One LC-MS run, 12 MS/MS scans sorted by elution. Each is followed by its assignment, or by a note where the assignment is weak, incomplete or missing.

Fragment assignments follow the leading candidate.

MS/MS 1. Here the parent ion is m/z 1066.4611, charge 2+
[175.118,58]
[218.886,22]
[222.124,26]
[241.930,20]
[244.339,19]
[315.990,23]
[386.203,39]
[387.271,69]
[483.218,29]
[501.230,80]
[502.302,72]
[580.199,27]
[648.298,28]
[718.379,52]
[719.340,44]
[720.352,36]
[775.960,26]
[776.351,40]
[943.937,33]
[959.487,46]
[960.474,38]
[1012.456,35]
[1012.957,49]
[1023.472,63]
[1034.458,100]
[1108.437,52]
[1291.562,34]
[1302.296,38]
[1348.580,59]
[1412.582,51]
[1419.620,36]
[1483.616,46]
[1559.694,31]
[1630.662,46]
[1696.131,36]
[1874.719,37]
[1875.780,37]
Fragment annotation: [(175.118, "y1"), (387.271, "y3"), (502.302, "y4"), (718.379, "y6"), (1023.472, "y9"), (1412.582, "y13"), (1483.616, "y14"), (1630.662, "y15"), (1874.719, "y17"), (386.203, "b3"), (501.230, "b4"), (648.298, "b5"), (719.340, "b6"), (776.351, "b7"), (1108.437, "b10"), (1291.562, "y12-CH4SO"), (1348.580, "y13-CH4SO"), (1419.620, "y14-CH4SO"), (483.218, "b4-H2O")]
Ranked matches: {"KQEDFAGC[Carbamidomethyl]GDGTM[Oxidation]TDDVIR at M+1": "99%"}
Chemical formula: C85H135N25O35S2
Backbone bonds with an ion: 11 of 18
Precursor neutral mass: 2130.908 Da (M+1 peak)

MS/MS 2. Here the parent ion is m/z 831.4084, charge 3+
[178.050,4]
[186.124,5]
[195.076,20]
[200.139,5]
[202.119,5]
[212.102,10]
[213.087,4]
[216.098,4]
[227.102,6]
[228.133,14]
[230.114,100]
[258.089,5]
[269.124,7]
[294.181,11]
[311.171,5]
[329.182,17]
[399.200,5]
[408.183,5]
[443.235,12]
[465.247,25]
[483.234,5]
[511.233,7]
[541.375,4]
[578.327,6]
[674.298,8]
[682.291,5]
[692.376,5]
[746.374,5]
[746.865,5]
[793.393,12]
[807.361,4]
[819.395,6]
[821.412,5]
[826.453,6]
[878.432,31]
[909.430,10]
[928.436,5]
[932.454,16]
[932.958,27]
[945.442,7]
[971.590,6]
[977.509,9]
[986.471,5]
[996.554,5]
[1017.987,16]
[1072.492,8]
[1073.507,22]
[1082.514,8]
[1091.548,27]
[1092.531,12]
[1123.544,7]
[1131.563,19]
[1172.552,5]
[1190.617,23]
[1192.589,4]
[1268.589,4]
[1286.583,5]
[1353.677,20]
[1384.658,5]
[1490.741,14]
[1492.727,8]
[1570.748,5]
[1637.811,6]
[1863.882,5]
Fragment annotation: [(294.181, "y2"), (465.247, "y4"), (578.327, "y5"), (692.376, "y6"), (821.412, "y7"), (878.432, "y8"), (977.509, "y9"), (1091.548, "y10"), (1190.617, "y11"), (1353.677, "y12"), (1490.741, "y13"), (1637.811, "y14"), (819.395, "y14++"), (1863.882, "y16"), (932.454, "y16++"), (1017.987, "y18++"), (1131.563, "y20++"), (230.114, "b2"), (329.182, "b3"), (1073.507, "y19-NH3++"), (212.102, "b2-H2O"), (213.087, "b2-NH3"), (311.171, "b3-H2O"), (202.119, "a2"), (200.139, "int. QV-CO"), (227.102, "int. PE"), (228.133, "int. QV"), (269.124, "int. GNP"), (399.200, "int. VQGN"), (511.233, "int. PEFH"), (674.298, "int. PEFHY"), (932.958, "y16++ M+1")]
Ranked matches: {"TQVQGNPEFHYVNVGENIGNFK at M+1": "99%"}
Chemical formula: C111H163N31O35
Backbone bonds with an ion: 16 of 21
Precursor neutral mass: 2491.203 Da (M+1 peak)

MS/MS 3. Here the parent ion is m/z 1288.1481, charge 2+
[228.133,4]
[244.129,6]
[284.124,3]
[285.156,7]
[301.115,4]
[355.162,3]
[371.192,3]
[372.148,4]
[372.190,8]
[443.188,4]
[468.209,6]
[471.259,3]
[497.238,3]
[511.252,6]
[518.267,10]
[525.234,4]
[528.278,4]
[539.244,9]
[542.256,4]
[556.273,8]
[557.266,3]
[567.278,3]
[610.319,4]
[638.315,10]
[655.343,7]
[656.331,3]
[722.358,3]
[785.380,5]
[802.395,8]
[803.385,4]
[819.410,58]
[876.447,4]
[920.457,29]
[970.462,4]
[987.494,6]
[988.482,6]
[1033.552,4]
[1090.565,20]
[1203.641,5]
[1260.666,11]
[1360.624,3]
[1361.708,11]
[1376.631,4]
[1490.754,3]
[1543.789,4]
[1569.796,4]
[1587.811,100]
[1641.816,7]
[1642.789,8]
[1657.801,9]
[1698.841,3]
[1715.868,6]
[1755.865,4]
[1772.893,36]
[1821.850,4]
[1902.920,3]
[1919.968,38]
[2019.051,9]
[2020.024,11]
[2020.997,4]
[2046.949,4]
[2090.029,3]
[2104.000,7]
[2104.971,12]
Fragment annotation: [(518.267, "y5"), (722.358, "y7"), (819.410, "y8"), (920.457, "y9"), (1033.552, "y10"), (1090.565, "y11"), (1203.641, "y12"), (1260.666, "y13"), (1361.708, "y14"), (1490.754, "y15"), (1587.811, "y16"), (1715.868, "y17"), (1772.893, "y18"), (1919.968, "y19"), (2019.051, "y20"), (2090.029, "y21"), (371.192, "b4"), (557.266, "b6"), (656.331, "b7"), (803.385, "b8"), (988.482, "b10"), (802.395, "y8-NH3"), (1569.796, "y16-H2O"), (1698.841, "y17-NH3"), (1755.865, "y18-NH3"), (1902.920, "y19-NH3"), (468.209, "b5-H2O"), (539.244, "b6-H2O"), (638.315, "b7-H2O"), (785.380, "b8-H2O"), (970.462, "b10-H2O"), (228.133, "int. GLG"), (355.162, "int. QPE")]
Ranked matches: {"LAADN[Deamidated]AVFGQPETGLGITPGFGGTQR": "50%", "LAADNAVFGQPETGLGITPGFGGTQR at M+1": "40%"}
Either deamidation, or the instrument picked a heavier isotope.
Precursor neutral mass: 2574.282 Da

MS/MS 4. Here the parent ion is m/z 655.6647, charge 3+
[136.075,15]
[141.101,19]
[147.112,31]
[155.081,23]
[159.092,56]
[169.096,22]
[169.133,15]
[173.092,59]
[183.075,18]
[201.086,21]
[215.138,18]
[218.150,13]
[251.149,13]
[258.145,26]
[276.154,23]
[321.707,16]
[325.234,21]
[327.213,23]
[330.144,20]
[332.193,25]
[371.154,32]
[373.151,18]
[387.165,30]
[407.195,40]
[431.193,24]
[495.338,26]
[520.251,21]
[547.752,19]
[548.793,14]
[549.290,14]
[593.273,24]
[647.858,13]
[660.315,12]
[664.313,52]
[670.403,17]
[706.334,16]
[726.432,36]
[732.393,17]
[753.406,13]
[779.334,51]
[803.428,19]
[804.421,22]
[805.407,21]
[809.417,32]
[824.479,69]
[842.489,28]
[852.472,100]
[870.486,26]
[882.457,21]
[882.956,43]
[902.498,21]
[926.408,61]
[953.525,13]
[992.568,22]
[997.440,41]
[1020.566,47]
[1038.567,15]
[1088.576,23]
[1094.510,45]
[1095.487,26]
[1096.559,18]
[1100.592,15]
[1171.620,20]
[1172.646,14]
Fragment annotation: [(147.112, "y1"), (276.154, "y2"), (407.195, "y3"), (593.273, "y4"), (664.313, "y5"), (779.334, "y6"), (926.408, "y7"), (997.440, "y8"), (1094.510, "y9"), (547.752, "y9++"), (882.457, "y15++"), (201.086, "b2"), (870.486, "b8"), (1038.567, "b10"), (258.145, "y2-H2O"), (183.075, "b2-H2O"), (330.144, "b3-H2O"), (387.165, "b4-H2O"), (753.406, "b7-H2O"), (852.472, "b8-H2O"), (1020.566, "b10-H2O"), (173.092, "a2"), (842.489, "a8"), (141.101, "int. PA-CO"), (169.096, "int. PA"), (327.213, "int. GLR"), (373.151, "int. DAW"), (431.193, "int. PAFD"), (159.092, "immonium W"), (882.956, "y15++ M+1")]
Ranked matches: {"EAFGLRPVPAFDAWMEK at M+1": "99%"}
Chemical formula: C92H134N22O24S
Backbone bonds with an ion: 10 of 16
Precursor neutral mass: 1963.972 Da (M+1 peak)

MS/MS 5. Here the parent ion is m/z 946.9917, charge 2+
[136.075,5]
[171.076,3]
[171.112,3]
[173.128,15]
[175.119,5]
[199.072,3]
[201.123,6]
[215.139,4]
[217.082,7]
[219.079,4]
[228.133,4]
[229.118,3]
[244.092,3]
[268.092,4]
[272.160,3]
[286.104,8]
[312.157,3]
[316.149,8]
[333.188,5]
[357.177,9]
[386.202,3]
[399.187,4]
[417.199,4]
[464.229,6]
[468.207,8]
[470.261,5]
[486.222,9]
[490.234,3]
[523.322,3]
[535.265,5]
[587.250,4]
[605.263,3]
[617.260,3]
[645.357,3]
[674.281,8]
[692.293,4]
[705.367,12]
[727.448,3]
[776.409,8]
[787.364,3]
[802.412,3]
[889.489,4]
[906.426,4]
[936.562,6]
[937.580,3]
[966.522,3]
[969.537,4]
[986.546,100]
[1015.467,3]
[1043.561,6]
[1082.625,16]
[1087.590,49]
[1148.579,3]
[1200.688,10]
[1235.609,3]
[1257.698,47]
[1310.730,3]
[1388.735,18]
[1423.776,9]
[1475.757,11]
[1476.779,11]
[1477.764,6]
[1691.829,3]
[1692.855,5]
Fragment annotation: [(175.119, "y1"), (333.188, "y3"), (464.229, "y4"), (535.265, "y5"), (705.367, "y7"), (776.409, "y8"), (889.489, "y9"), (986.546, "y10"), (1087.590, "y11"), (1200.688, "y12"), (1257.698, "y13"), (1388.735, "y14"), (1475.757, "y15"), (1691.829, "y17"), (201.123, "b2"), (316.149, "b3"), (417.199, "b4"), (692.293, "b7"), (906.426, "b9"), (399.187, "b4-H2O"), (486.222, "b5-H2O"), (617.260, "b6-H2O"), (674.281, "b7-H2O"), (787.364, "b8-H2O"), (173.128, "a2"), (171.112, "int. GL"), (199.072, "int. DT-H2O"), (215.139, "int. LT"), (217.082, "int. DT"), (219.079, "int. SM"), (229.118, "int. ID"), (272.160, "int. GLT"), (523.322, "int. PLAGLA")]
Ranked matches: {"SIDTSMGLTPLAGLAMGTR at M+1": "99%"}
Chemical formula: C79H138N22O27S2
Backbone bonds with an ion: 15 of 18
Precursor neutral mass: 1891.969 Da (M+1 peak)

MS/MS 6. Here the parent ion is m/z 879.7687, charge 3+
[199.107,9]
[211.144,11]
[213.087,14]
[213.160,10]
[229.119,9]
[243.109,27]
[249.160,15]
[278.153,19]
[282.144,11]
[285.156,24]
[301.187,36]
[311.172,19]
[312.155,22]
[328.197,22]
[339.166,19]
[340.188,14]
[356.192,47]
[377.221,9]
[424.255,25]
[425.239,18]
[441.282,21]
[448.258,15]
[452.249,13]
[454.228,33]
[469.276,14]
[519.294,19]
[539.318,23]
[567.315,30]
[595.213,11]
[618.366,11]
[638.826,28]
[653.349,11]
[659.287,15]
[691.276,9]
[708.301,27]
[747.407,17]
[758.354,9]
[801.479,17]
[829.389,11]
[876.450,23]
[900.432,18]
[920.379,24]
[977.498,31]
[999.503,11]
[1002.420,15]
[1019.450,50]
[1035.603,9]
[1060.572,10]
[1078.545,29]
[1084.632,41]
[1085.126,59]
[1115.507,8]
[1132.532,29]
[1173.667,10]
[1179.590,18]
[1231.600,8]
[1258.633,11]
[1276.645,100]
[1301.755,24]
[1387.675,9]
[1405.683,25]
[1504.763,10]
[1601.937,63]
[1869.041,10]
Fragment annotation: [(278.153, "y2"), (377.221, "y3"), (448.258, "y4"), (519.294, "y5"), (618.366, "y6"), (747.407, "y7"), (876.450, "y8"), (977.498, "y9"), (1078.545, "y10"), (1179.590, "y11"), (1276.645, "y12"), (638.826, "y12++"), (1405.683, "y13"), (1504.763, "y14"), (708.301, "b6"), (920.379, "b8"), (1019.450, "b9"), (1132.532, "b10"), (1231.600, "b11"), (1258.633, "y12-H2O"), (1387.675, "y13-H2O"), (691.276, "b6-NH3"), (1002.420, "b9-NH3"), (1115.507, "b10-NH3"), (249.160, "a2"), (199.107, "int. PT"), (213.087, "int. PD"), (213.160, "int. VL"), (229.119, "int. VE"), (312.155, "int. PDV"), (425.239, "int. PDVL"), (653.349, "int. PDVLVE"), (659.287, "int. PTTTEE")]
Ranked matches: {"IYGENMPDVLVEPTTTEEVAAVMK at M+1": "99%"}
Chemical formula: C115H186N26O40S2
Backbone bonds with an ion: 16 of 23
Precursor neutral mass: 2636.284 Da (M+1 peak)

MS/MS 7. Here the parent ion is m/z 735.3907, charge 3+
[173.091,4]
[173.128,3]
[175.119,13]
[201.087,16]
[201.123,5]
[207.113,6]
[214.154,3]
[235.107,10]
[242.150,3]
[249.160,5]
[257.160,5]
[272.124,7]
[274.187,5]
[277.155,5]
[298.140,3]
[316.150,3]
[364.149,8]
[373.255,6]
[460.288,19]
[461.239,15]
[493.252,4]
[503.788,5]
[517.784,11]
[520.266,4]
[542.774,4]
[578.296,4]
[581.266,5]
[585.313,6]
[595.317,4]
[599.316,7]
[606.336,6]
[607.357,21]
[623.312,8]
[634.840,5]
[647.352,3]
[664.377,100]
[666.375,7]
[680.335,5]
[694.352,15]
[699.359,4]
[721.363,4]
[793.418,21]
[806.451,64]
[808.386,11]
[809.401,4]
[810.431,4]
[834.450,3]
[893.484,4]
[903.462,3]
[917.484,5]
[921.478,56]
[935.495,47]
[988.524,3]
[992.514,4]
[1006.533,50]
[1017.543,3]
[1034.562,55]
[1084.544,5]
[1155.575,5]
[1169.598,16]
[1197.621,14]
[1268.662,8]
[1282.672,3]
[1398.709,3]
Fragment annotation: [(175.119, "y1"), (274.187, "y2"), (373.255, "y3"), (460.288, "y4"), (607.357, "y5"), (664.377, "y6"), (806.451, "y8"), (935.495, "y9"), (1006.533, "y10"), (1169.598, "y11"), (1282.672, "y12"), (201.123, "b2"), (316.150, "b3"), (623.312, "b6"), (694.352, "b7"), (793.418, "b8"), (921.478, "b9"), (461.239, "b9++"), (1034.562, "b10"), (517.784, "b10++"), (1197.621, "b11"), (599.316, "b11++"), (1268.662, "b12"), (634.840, "b12++"), (699.359, "b13++"), (257.160, "y2-NH3"), (647.352, "y6-NH3"), (917.484, "y9-H2O"), (988.524, "y10-H2O"), (298.140, "b3-H2O"), (903.462, "b9-H2O"), (1017.543, "b10-NH3"), (173.128, "a2"), (595.317, "a6"), (893.484, "a9"), (173.091, "int. AE-CO"), (201.087, "int. AE"), (207.113, "int. YA-CO"), (214.154, "int. QL-CO"), (235.107, "int. YA"), (242.150, "int. QL"), (249.160, "int. LY-CO"), (272.124, "int. AEA"), (277.155, "int. LY"), (364.149, "int. YAE")]
Ranked matches: {"LSDIGHAVQLYAEAAGFSVVR at M+1": "99%"}
Chemical formula: C99H155N27O30
Backbone bonds with an ion: 16 of 20
Precursor neutral mass: 2203.150 Da (M+1 peak)

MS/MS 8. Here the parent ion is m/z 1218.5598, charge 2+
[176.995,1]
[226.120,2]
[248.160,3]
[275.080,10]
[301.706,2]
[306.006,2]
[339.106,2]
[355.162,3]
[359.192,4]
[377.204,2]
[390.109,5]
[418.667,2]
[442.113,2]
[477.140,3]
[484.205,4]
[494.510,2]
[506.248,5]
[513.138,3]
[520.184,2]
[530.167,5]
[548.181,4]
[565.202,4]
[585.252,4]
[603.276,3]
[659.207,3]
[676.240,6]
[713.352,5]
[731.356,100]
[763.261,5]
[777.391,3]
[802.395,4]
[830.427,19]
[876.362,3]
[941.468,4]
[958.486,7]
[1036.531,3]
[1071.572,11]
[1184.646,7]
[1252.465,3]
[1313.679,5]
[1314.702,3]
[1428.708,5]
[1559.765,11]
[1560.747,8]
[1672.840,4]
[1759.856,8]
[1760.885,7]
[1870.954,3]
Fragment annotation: [(248.160, "y2"), (377.204, "y3"), (506.248, "y4"), (731.356, "y6"), (830.427, "y7"), (958.486, "y8"), (1071.572, "y9"), (1184.646, "y10"), (1313.679, "y11"), (1428.708, "y12"), (1559.765, "y13"), (1672.840, "y14"), (1759.856, "y15"), (275.080, "b2"), (390.109, "b3"), (477.140, "b4"), (548.181, "b5"), (676.240, "b6"), (763.261, "b7"), (876.362, "b8"), (359.192, "y3-H2O"), (713.352, "y6-H2O"), (941.468, "y8-NH3"), (530.167, "b5-H2O"), (659.207, "b6-NH3"), (520.184, "a5"), (226.120, "int. PQ"), (355.162, "int. PQE"), (484.205, "int. PQEE"), (585.252, "int. PQEET")]
Ranked matches: {"NC[Carbamidomethyl]DSAQSLMDEILQVPQEETK at M+1": "99%"}
Chemical formula: C99H163N27O40S2
Backbone bonds with an ion: 17 of 20
Precursor neutral mass: 2435.105 Da (M+1 peak)

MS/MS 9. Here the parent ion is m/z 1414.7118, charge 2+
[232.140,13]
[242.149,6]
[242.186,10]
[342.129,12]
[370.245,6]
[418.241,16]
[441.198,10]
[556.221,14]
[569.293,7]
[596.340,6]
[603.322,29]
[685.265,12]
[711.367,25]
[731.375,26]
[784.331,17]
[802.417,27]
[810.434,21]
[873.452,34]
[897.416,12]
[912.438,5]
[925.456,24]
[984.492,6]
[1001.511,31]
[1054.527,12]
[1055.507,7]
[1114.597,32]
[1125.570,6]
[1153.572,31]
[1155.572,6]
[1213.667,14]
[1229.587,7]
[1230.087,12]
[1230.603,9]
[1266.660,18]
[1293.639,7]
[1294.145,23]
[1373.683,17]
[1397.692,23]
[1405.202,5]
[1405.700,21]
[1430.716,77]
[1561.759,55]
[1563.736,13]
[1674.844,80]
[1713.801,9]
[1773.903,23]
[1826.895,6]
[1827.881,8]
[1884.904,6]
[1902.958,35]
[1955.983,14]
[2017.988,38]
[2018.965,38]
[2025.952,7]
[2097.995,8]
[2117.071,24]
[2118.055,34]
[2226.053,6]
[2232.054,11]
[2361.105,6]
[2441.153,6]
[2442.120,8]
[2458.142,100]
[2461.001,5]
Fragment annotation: [(232.140, "y2"), (418.241, "y4"), (603.322, "y6"), (731.375, "y7"), (802.417, "y8"), (873.452, "y9"), (1001.511, "y10"), (1114.597, "y11"), (1213.667, "y12"), (1373.683, "y13"), (1430.716, "y14"), (1561.759, "y15"), (1674.844, "y16"), (1773.903, "y17"), (1902.958, "y18"), (2017.988, "y19"), (2117.071, "y20"), (2232.054, "y21"), (2361.105, "y22"), (2458.142, "y23"), (1229.587, "y23++"), (1293.639, "y24++"), (242.149, "b3"), (370.245, "b4"), (596.340, "b6"), (711.367, "b7"), (810.434, "b8"), (925.456, "b9"), (1153.572, "b11"), (1266.660, "b12"), (1397.692, "b13"), (1713.801, "b16"), (1826.895, "b17"), (984.492, "y10-NH3"), (2441.153, "y23-NH3"), (1405.202, "prec-H2O++"), (1405.700, "prec-NH3++"), (242.186, "int. IK"), (342.129, "int. PED"), (441.198, "int. PEDV"), (556.221, "int. PEDVD"), (685.265, "int. PEDVDE"), (1230.087, "y23++ M+1"), (1294.145, "y24++ M+1")]
Ranked matches: {"AGIKPEDVDEVLMGC[Carbamidomethyl]VLQAAQGQSVGR at M+1": "99%"}
Chemical formula: C118H199N35O41S2
Backbone bonds with an ion: 21 of 26
Precursor neutral mass: 2827.409 Da (M+1 peak)

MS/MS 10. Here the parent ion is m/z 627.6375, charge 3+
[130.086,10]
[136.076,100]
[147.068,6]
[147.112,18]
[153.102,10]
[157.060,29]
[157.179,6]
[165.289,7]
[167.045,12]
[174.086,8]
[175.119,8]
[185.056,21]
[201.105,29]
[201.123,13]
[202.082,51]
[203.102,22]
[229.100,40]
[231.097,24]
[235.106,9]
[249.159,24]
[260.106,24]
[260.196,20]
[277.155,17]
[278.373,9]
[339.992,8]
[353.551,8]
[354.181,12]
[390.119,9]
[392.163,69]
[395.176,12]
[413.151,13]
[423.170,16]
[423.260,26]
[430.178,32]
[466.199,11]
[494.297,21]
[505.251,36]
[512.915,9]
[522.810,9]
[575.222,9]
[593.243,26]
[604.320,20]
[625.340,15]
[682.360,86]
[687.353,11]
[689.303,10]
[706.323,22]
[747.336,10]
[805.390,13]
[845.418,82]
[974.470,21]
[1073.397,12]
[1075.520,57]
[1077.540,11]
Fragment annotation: [(147.112, "y1"), (260.196, "y2"), (423.260, "y3"), (494.297, "y4"), (625.340, "y5"), (682.360, "y6"), (845.418, "y7"), (974.470, "y8"), (1075.520, "y9"), (202.082, "b2"), (430.178, "b4"), (593.243, "b5"), (706.323, "b6"), (805.390, "b7"), (130.086, "y1-NH3"), (185.056, "b2-NH3"), (413.151, "b4-NH3"), (575.222, "b5-H2O"), (689.303, "b6-NH3"), (174.086, "a2"), (201.105, "int. PM-CO"), (201.123, "int. VT"), (203.102, "int. TE-CO"), (229.100, "int. PM"), (231.097, "int. TE"), (235.106, "int. AY"), (249.159, "int. YI-CO"), (260.106, "int. GMA"), (277.155, "int. YI"), (392.163, "int. PMY"), (423.170, "int. YGMA"), (505.251, "int. PMYI"), (604.320, "int. PMYIV"), (136.076, "immonium Y")]
Ranked matches: {"SNPMYIVTEYGMAYLK at M+1": "99%"}
Chemical formula: C86H130N18O25S2
Backbone bonds with an ion: 13 of 15
Precursor neutral mass: 1879.891 Da (M+1 peak)

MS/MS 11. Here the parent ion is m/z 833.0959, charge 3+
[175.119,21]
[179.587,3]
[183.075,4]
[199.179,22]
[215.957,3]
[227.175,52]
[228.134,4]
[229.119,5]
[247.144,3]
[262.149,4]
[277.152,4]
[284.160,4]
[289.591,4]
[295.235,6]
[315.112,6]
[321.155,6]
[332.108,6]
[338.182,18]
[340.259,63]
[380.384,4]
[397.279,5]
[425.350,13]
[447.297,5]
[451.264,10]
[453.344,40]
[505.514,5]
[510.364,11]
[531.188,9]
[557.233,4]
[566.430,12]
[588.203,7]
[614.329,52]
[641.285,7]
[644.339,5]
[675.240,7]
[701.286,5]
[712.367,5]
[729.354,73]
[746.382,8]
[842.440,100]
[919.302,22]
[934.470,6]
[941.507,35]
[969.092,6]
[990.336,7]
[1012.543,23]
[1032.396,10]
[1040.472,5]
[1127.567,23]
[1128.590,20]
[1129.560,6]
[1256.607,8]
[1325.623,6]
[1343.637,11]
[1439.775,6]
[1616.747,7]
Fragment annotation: [(175.119, "y1"), (338.182, "y2"), (451.264, "y3"), (614.329, "y4"), (729.354, "y5"), (842.440, "y6"), (941.507, "y7"), (1012.543, "y8"), (1127.567, "y9"), (1256.607, "y10"), (1343.637, "y11"), (1616.747, "y14"), (227.175, "b2"), (340.259, "b3"), (453.344, "b4"), (566.430, "b5"), (321.155, "y2-NH3"), (1325.623, "y11-H2O"), (199.179, "a2"), (425.350, "a4"), (229.119, "int. LD"), (277.152, "int. YL"), (315.112, "int. GPC[Carbamidomethyl]"), (332.108, "int. DSE"), (397.279, "int. LIIG"), (531.188, "int. PC[Carbamidomethyl]SAD")]
Ranked matches: {"LLLIIGPC[Carbamidomethyl]SADSEDAVLDYLYR at M+1": "99%"}
Chemical formula: C112H178N26O36S
Backbone bonds with an ion: 16 of 21
Precursor neutral mass: 2496.266 Da (M+1 peak)

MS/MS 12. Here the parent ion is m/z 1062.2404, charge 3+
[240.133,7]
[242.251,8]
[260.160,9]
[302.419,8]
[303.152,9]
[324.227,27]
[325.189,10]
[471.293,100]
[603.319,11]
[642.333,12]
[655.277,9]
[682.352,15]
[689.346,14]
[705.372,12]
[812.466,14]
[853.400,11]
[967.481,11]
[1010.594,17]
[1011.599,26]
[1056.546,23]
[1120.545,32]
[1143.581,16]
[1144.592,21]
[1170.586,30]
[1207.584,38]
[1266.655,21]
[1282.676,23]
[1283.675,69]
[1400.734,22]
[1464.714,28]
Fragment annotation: [(471.293, "y4"), (1120.545, "y10"), (1207.584, "y11"), (1464.714, "y14"), (812.466, "b8"), (1282.676, "b12"), (1056.546, "y10-CH4SO"), (1143.581, "y11-CH4SO"), (682.352, "b7-NH3"), (324.227, "int. LPL"), (325.189, "int. NLP"), (1144.592, "y11-CH4SO M+1"), (1283.675, "b12 M+1")]
Ranked matches: {"IGFPVANIENNLPLLIGSISGNIMSM[Oxidation]PNLK at M+2": "20%", "IGFPVANIEN[Deamidated]NLPLLIGSISGNIMSM[Oxidation]PNLK at M+1": "15%", "IGFPVANIEDNIPLLIGSISGNIMSM[Oxidation]PNLK at M+1": "10%", "IGFPVANIENN[Deamidated]LPLLIGSISGNIMSM[Oxidation]PNLK at M+1": "5%"}
Precursor neutral mass: 3183.699 Da (M+2 peak)

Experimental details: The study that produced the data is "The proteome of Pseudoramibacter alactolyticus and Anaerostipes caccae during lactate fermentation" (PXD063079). The study's record names Anaerostipes caccae and Pseudoramibacter alactolyticus. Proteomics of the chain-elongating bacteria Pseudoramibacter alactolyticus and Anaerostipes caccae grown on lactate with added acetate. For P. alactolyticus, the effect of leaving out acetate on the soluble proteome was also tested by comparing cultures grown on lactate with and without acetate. Conditions of this sample: material: cells; time: mid-exponential phase. Protease: trypsin. Mass spectrometer Q Exactive, fragmentation HCD.